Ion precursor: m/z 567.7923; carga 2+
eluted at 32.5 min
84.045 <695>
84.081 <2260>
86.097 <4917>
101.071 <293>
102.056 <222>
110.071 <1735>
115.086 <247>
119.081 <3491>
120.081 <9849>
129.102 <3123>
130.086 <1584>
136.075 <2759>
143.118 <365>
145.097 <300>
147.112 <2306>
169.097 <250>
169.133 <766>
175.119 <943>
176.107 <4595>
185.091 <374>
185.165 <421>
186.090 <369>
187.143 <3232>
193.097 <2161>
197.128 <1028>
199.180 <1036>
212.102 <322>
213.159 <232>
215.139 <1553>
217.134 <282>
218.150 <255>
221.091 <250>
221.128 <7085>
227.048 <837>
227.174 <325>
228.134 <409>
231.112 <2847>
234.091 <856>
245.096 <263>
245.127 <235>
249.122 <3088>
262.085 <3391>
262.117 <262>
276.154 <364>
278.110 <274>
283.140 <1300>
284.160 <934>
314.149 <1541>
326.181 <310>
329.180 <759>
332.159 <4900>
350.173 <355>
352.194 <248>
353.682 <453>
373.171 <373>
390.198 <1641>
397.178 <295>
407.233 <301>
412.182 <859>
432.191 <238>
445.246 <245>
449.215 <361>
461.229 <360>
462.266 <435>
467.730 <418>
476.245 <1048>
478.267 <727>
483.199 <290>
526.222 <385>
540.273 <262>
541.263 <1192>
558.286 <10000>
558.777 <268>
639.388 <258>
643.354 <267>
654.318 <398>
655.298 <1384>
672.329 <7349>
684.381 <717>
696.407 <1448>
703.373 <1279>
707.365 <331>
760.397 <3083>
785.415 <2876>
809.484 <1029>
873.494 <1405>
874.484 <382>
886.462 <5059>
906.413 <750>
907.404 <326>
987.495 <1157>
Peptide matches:
- FTTINPANEK (prob. 99%)
Modifications: none; Formula: C50H79N13O17; Calculated mass: 1133.5717 Da; Precursor mass error: -1.4 ppm; Intensity explained: 65%; Bond coverage: 9 of 9; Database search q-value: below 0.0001; Precursor neutral mass: 1133.570 Da; Order not shown by the fragments: none
Fragment annotation:
84.045 → immonium E-H2O
84.081 → immonium K-NH3
86.097 → immonium L/I
102.056 → immonium E
120.081 → immonium F
129.102 → y1-H2O
130.086 → y1-NH3
147.112 → y1
169.097 → PA internal
187.143 → TI-CO internal
197.128 → TI-H2O internal
212.102 → NP internal
215.139 → TI internal
221.128 → a2
228.134 → IN internal
231.112 → b2-H2O
249.122 → b2
276.154 → y2
283.140 → NPA internal
329.180 → TIN internal
332.159 → b3-H2O
350.173 → b3
373.171 → y3-NH3
390.198 → y3
397.178 → NPAN internal
412.182 → PANE internal
445.246 → b4-H2O
461.229 → y4
540.273 → y5-H2O
541.263 → y5-NH3
558.286 → y5
654.318 → y6-H2O
655.298 → y6-NH3
672.329 → y6
785.415 → y7
886.462 → y8
987.495 → y9

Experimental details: Species of origin: Nasonia vitripennis. Peptides were generated by digestion with trypsin. Spectra from Q Exactive HF.